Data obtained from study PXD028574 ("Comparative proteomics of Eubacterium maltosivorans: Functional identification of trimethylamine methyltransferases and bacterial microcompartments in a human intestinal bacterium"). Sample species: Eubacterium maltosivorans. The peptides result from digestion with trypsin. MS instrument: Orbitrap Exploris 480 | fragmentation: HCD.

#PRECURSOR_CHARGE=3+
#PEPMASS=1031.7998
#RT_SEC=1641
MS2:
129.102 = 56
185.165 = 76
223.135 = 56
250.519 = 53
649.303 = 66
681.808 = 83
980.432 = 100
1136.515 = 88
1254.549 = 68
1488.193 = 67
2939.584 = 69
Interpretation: LVM(+15.99)NLGYSHPVEMEDPEGVETVCDGQTK, unlikely, 30%; or LVMNLGYSHPVEM(+15.99)EDPEGVETVCDGQTK, unlikely, 25%; or none of these, possible, 45%
Measured neutral mass: 3092.378 Da
Ions assigned, assuming the first: 980.432 y9; 1136.515 y11; 681.808 y13++; 185.165 a2; 129.102 y1-H2O